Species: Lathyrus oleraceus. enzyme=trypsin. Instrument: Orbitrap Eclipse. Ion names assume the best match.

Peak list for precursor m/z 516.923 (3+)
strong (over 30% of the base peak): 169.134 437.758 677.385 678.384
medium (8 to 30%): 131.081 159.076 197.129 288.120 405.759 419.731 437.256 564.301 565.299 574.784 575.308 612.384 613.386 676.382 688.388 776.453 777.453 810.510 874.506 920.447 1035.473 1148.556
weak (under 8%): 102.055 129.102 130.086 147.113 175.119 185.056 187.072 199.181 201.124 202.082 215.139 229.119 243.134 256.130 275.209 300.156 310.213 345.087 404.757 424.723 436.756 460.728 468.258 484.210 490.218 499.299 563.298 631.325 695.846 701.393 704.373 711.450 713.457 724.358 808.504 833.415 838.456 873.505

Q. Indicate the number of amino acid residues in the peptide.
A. The peptide is 13 residues long.

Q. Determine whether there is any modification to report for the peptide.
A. No reportable modification.

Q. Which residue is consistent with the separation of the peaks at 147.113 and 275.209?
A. The peaks are 128.096 apart, matching lysine (K) with residue mass 128.095.

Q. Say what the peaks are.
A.
imm. E 102.055
y1-H2O 129.102
y1-NH3 130.086
a2 131.081
y1 147.113
b2 159.076
y2 275.209
b3 288.120
internal GEI 300.156
y7++ 460.728
y9++ 574.784
y10++ 631.325
y11++ 695.846
y5 704.373
y12++ 724.358
y6 833.415
y7 920.447
y8 1035.473
y9 1148.556

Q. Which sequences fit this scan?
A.
1. TGEIIDSEENWKK [high]

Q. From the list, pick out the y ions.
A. y1, y2, y5, y6, y7, y8, y9, y10, y11 and y12.

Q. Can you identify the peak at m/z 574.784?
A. For m/z 574.784, the assignment is y9++: the last 9 residues (IDSEENWKK), charge 2+.

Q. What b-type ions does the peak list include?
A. b2 and b3.

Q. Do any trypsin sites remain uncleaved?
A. No cut occurred after K12, so the count is 1.